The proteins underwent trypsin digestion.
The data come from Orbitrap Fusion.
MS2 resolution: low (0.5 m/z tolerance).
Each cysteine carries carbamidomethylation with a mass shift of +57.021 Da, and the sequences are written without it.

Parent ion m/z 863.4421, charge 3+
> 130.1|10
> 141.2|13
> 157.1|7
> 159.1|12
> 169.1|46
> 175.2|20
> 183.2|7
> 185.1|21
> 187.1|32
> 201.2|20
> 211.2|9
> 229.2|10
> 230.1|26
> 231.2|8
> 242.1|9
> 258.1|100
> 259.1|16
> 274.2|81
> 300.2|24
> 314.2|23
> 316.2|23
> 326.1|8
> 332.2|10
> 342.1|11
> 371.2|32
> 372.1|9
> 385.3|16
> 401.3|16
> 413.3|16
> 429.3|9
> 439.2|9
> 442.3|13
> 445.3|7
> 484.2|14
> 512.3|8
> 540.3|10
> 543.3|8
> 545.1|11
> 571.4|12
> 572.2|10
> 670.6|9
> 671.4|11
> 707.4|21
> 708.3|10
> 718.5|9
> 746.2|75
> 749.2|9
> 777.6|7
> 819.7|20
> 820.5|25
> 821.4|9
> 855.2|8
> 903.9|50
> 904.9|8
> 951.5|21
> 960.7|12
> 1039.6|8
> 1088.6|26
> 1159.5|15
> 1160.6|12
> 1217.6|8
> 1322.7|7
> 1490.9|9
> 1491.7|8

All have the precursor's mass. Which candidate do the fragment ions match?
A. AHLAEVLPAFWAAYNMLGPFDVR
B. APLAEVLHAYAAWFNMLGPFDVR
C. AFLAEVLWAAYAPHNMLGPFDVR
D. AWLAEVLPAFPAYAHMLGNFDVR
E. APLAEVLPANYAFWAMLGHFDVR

Which one? D, AWLAEVLPAFPAYAHMLGNFDVR.

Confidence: very high, 99%
Interpreted peaks:
157.1: y1-H2O
159.1: W immonium
175.2: y1
230.1: a2
258.1: b2
274.2: y2
371.2: b3
372.1: b3 13C
442.3: b4
543.3: a5
571.4: b5
707.4: y6
708.3: y6 13C
746.2: y13++
819.7: b15++ or y14++
820.5: y7
821.4: y7 13C
855.2: y15++
951.5: y8 or b9
1088.6: y9
1159.5: y10
1160.6: y10 13C
1322.7: y11
1490.9: y13
1491.7: y13 13C